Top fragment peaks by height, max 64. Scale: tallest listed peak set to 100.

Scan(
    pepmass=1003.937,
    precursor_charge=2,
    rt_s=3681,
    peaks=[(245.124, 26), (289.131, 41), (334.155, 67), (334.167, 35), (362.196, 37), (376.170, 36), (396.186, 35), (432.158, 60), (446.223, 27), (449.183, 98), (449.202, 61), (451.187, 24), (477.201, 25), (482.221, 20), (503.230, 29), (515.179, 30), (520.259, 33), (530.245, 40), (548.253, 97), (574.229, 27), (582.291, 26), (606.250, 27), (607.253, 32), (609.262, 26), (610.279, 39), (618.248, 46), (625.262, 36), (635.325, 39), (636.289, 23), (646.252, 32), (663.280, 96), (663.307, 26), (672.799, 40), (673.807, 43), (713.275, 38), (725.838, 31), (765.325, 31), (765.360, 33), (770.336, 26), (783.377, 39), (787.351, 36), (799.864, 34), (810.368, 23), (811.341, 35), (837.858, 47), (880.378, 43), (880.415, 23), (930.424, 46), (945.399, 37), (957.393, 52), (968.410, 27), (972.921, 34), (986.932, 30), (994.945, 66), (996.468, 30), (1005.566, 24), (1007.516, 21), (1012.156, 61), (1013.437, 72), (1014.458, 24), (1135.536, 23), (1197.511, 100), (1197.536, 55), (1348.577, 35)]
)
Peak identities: 334.155 = b2+, 449.183 = b3+, 477.201 = FDVD internal, 520.259 = a4+, 530.245 = b4-H2O+, 548.253 = b4+, 663.280 = b5+, 672.799 = y13++, 1013.437 = y10+, 1197.511 = y12+
Possible peptides:
1. WFDVDFPSPGPHGGDFET [strong, 90%]
PTMs: none
Elemental formula: C94H119N21O29
Cleavages seen: 6 of 17
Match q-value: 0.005
Neutral mass: 2005.859 Da
Residues the ladder does not order: W1-F2, P7-S8, P9-T18

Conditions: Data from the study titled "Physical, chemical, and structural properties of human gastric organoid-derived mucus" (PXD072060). Organisms in this study: Homo sapiens and Sus scrofa domesticus. The proteins had been digested by trypsin. Measured on Bruker Daltonics timsTOF series.